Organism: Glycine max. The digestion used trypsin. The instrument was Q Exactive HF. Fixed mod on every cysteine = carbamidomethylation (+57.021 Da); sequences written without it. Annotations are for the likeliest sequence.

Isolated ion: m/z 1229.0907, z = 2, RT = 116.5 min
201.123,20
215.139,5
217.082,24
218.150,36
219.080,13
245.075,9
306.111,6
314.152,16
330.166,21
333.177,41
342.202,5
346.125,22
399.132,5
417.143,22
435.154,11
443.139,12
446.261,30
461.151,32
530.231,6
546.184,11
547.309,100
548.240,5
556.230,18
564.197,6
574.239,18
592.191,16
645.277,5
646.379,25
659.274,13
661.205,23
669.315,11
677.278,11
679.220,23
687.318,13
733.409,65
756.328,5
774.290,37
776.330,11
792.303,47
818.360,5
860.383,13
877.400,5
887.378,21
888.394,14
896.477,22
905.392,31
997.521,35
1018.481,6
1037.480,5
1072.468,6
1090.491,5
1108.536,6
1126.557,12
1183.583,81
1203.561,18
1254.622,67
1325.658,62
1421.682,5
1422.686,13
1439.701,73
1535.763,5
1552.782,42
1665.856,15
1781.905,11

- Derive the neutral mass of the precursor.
  2456.167 Da; that is (m/z − 1.00728) times 2.

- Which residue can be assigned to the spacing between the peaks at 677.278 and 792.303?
  They sit 115.025 apart, and that matches aspartate (D) (residue mass 115.027).

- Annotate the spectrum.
  y2 (218.150); y3 (333.177); y4 (446.261); y5 (547.309); y6 (646.379); y7 (733.409); y8 (896.477); y9 (997.521); y10 (1126.557); y11 (1183.583); y12 (1254.622); y13 (1325.658); y14 (1439.701); y15 (1552.782); y16 (1665.856); b2 (201.123); b5 (548.240); b6 (677.278); b7 (792.303); b8 (905.392); b9 (1018.481); b11 (1203.561); y14-H2O (1421.682); y14-NH3 (1422.686); y15-NH3 (1535.763); b3-H2O (314.152); b5-H2O (530.231); b6-H2O (659.274); b7-H2O (774.290); b8-H2O (887.378); a8 (877.400); internal-TL (215.139); internal-SE (217.082); internal-SM (219.080); internal-ED (245.075); internal-SMS (306.111); internal-TLD (330.166); internal-DLL (342.202); internal-SEE (346.125); internal-SMSE (435.154); internal-SEED (461.151)

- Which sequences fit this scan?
  ISMSEEDLLNAAGETYSVTLDAK
Confidence in the match: 99%
Lower-ranked matches: none in contention